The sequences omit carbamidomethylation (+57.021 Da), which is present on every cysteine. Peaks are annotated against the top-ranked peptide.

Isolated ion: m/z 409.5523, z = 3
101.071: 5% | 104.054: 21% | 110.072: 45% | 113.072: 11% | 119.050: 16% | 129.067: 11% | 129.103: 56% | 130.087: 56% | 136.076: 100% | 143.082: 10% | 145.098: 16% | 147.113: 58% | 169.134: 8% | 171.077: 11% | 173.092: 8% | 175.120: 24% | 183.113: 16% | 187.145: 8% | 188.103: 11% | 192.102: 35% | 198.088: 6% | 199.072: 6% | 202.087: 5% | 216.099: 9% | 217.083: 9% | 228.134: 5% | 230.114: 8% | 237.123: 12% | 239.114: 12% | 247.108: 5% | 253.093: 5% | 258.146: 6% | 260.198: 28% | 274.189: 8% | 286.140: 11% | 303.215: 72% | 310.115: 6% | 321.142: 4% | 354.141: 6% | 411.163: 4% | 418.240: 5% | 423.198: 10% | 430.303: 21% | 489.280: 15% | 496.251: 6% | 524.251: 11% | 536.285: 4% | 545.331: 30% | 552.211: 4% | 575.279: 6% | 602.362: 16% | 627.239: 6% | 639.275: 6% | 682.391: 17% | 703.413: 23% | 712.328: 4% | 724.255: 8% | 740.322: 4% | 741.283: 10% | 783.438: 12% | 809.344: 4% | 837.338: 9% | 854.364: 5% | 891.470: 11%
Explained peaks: y1 at 147.11, y2 at 260.20, y3^2+ at 187.15, y4 at 430.30, y5 at 545.33, y6 at 682.39, y7 at 783.44, b2 at 228.13, b8 at 854.36, y1-H2O at 129.10, y1-NH3 at 130.09, b8-NH3 at 837.34, int(N[Deamidated]GI) at 286.14, int(HN[Deamidated]G) at 310.12, int(DTH) at 354.14, int(THN[Deamidated]G) at 411.16, int(HN[Deamidated]GI) at 423.20, immonium H at 110.07
Best candidate: INTDTHN[Deamidated]GIIK
How sure: 99%
Not ruled out: nothing close
Modifications: deamidation on N7
Elemental formula: C52H87N15O19
Theoretical neutral mass: 1225.6303 Da
Bonds covered: 8 of 10
From protein: Major surface protein (HMPREF9195_00983, A0AA87NTL4)
Location: 478-488
Precursor neutral mass: 1225.635 Da
Residues whose order the peaks leave open: I1-N2, T3-D4

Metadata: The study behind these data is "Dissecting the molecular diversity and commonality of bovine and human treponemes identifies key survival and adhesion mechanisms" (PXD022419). Recorded for this sample: material: cell pellet. Proteolysis was carried out with trypsin. The spectra were recorded on Q Exactive.